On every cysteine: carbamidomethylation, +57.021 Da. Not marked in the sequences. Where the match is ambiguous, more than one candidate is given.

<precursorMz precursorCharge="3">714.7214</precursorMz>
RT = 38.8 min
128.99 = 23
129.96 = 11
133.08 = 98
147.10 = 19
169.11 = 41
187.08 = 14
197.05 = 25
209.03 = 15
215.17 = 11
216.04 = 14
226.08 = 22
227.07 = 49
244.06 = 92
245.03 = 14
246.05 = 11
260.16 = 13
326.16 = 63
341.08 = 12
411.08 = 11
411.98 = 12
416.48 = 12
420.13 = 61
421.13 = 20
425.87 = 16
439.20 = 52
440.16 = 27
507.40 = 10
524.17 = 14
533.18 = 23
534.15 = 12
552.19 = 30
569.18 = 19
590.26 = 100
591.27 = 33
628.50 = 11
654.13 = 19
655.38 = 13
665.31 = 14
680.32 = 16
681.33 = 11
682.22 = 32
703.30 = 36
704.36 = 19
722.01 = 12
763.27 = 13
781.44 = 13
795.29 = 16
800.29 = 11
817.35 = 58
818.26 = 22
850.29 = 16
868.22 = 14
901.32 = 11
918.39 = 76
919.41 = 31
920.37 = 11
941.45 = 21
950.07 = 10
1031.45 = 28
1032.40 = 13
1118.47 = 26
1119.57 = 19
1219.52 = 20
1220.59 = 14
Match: DQPVELLQTSLTNLGICIK [99%]
Molecular formula: C93H160N24O31S
Monoisotopic mass: 2141.1402 Da
Precursor mass error: +1.0 ppm
Intensity explained: 56%
Cleavages seen: 16 of 18
Protein: CLIP-associating protein (chb, Q9NBD7)
Fragment assignments: y1-H2O (128.99); y1 (147.10); a2 (216.04); b2-H2O (226.08); b2 (244.06); y2 (260.16); b3 (341.08); y3 (420.13); y3 iso1 (421.13); y4 (533.18); b5 (569.18); y5 (590.26); y5 iso1 (591.27); y12-H2O 2+ or b6-NH3 (665.31); b6 (682.22); y6 (703.30); y6 iso1 (704.36); b7 (795.29); y7-NH3 (800.29); y7 (817.35); y7 iso1 (818.26); y16 2+ or y8-NH3 (901.32); y8 (918.39); y8 iso1 (919.41); y17 2+ (950.07); y9 (1031.45); y9 iso1 (1032.40); y10 (1118.47); y10 iso1 (1119.57); y11 (1219.52); y11 iso1 (1220.59)

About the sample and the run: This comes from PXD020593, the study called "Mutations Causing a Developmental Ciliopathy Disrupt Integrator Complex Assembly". The study covers Drosophila melanogaster and Homo sapiens. Nuclear extracts, anti-FLAG agarose immunoprecipitation, S-Trap digestion with trypsin; nanoLC-MS/MS on C18 PepMap column, Orbitrap Fusion, positive mode top-speed DDA with ion-trap CID MS/MS, label free. The sample: strain: S2. Digestion enzyme: trypsin. Mass spectrometer used: Orbitrap Fusion. Low-resolution MS/MS; allow 0.5 m/z on fragment masses.